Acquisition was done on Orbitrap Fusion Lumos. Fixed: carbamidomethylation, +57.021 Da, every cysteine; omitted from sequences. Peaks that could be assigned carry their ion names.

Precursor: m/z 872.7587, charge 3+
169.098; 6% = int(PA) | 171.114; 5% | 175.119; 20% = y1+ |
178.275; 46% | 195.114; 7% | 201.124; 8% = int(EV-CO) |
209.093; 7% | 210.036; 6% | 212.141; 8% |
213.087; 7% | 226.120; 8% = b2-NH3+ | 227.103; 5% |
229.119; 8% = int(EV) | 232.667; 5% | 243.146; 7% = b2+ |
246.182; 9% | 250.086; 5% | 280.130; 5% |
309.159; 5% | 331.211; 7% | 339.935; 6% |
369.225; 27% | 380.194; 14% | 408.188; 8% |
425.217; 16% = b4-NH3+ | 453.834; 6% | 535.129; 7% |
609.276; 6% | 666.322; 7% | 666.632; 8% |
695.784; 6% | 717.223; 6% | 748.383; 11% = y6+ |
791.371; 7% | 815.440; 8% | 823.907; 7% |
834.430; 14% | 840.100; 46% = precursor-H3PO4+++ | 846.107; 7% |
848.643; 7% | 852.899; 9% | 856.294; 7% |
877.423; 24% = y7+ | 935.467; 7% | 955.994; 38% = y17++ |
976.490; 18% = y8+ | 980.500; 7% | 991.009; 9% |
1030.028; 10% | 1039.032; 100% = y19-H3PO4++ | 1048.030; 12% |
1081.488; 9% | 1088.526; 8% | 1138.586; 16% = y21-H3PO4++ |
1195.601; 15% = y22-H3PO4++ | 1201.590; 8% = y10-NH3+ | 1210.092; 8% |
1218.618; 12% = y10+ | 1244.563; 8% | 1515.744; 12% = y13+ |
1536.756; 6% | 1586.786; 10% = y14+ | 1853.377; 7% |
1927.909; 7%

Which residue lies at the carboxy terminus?
Arginine, i.e. R.

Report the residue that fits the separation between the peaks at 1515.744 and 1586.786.
Between the peaks lies a gap of 71.042, matching alanine (A), for which the residue mass is 71.037.

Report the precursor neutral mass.
Applying (m/z − 1.00728) × 3 yields 2615.254 Da.

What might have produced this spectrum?
KNAQPS[Phospho]PARAPAELEVECATQLR [very strong]

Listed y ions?
y1, y6, y7, y8, y10, y13, y14 and y17.

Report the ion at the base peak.
The ion y19-H3PO4++ accounts for m/z 1039.032: the last 19 residues (PSPARAPAELEVECATQLR), charge 2+ after loss of phosphoric acid.